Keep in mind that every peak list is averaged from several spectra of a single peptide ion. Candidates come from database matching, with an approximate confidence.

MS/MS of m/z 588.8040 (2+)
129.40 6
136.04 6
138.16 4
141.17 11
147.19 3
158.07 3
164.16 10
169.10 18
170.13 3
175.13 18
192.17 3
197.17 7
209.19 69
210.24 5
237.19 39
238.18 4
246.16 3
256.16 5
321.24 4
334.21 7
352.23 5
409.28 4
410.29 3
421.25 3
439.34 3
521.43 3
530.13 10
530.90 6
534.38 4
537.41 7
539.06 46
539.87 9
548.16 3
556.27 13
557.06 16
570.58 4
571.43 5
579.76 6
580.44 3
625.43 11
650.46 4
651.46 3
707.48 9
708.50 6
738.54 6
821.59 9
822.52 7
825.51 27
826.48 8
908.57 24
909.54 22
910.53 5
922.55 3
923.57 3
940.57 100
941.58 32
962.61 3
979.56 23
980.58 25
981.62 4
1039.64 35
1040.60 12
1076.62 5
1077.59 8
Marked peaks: y1 = 175.13, y5 = 625.43, y6 = 738.54, y7 = 825.51, y8 = 940.57, y9 = 1039.64, b2 = 237.19, b3 = 352.23, b4 = 439.34, y1-NH3 = 158.07, y2-NH3 = 321.24, y4-NH3 = 521.43, y8-H2O = 922.55, b3-H2O = 334.21, b4-H2O = 421.25, b5-H2O = 534.38, b8-H2O = 821.59, a2 = 209.19, imm. Y = 136.04, y7 iso1 = 826.48, y8 iso1 = 941.58, y9 iso1 = 1040.60
Proposed peptide: HVDSISTVYR
Estimated probability: 99%
Modified residues: none
Chemical formula: C51H81N15O17
Calculated monoisotopic mass: 1175.5935 Da
Bond coverage: 6 of 9

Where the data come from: Derived from Zea mays. Fragmentation technique: HCD. The fragment scans are low resolution (about ±0.5 m/z).